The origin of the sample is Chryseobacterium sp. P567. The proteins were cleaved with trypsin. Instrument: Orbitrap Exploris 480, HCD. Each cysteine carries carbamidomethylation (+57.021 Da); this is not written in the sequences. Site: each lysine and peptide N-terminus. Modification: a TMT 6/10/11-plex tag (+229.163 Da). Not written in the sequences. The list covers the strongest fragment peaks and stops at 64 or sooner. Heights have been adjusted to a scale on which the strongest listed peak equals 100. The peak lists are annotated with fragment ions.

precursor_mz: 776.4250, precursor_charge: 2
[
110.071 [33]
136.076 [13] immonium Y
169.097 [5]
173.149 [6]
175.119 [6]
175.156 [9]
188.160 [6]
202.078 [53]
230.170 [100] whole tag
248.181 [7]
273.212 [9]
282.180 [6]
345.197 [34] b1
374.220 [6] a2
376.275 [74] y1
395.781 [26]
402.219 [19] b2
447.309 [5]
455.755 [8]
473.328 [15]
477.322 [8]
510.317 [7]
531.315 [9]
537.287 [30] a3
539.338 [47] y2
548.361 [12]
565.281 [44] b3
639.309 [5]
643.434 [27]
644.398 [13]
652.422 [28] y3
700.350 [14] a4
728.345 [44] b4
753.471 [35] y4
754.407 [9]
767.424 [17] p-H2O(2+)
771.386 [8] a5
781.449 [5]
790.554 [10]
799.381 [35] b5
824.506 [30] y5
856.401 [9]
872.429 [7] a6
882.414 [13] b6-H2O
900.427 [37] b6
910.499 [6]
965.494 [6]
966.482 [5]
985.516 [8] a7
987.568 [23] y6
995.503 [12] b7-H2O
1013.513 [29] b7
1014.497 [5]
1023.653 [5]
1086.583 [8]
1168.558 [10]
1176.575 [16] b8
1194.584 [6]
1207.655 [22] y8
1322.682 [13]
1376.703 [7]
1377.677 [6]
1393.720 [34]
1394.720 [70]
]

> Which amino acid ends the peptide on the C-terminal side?
Lysine, symbol K.

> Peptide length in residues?
Its length is 9 residues.

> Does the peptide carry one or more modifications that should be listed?
Yes. What should be reported: deamidation on N1.

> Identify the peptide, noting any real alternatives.
N(deam)GYYATLYK [0.99]